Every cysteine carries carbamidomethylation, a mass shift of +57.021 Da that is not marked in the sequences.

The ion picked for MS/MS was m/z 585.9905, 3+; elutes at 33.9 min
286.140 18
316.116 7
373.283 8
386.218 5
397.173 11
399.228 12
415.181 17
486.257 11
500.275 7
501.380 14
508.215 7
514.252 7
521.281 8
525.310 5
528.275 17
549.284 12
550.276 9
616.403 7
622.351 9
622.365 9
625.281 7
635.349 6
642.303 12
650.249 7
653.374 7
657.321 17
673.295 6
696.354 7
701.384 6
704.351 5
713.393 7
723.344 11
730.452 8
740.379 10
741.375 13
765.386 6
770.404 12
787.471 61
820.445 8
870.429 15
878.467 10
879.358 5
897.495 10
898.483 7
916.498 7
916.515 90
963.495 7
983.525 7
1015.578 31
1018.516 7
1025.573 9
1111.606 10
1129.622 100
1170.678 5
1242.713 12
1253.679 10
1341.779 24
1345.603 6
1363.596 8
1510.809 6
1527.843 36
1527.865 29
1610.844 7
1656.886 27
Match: VEGQ(+0.98)VINVEGNDKILK 0.98
PTMs: deamidation on Q4; Chemical formula: C76H130N20O27; Theoretical neutral mass: 1754.9414 Da; Error: +4.7 ppm; Share of listed intensity explained: 61%; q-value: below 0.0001; Observed mass: 1754.950 Da
Fragment assignments:
373.283 → y3
501.380 → y4
616.403 → y5
730.452 → y6
787.471 → y7
916.515 → y8
1015.578 → y9
1129.622 → y10
1242.713 → y11
1341.779 → y12
1527.843 → y14
1656.886 → y15
286.140 → b3
415.181 → b4
514.252 → b5
741.375 → b7
1111.606 → y10-H2O
1510.809 → y14-NH3
820.445 → y15-NH3++
397.173 → b4-H2O
740.379 → b14-NH3++
486.257 → a5
316.116 → int EGQ(+0.98)
399.228 → int GQ(+0.98)VI

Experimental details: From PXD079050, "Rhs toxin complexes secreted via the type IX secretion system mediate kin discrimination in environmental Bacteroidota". Organism: Chryseobacterium nematophagum. Recorded for this sample: material: culture supernatant (secreted proteins); genotype: wild type; time: overnight culture; extract: TCA precipitation. The proteins had been digested by trypsin. Acquisition was done on timsTOF HT.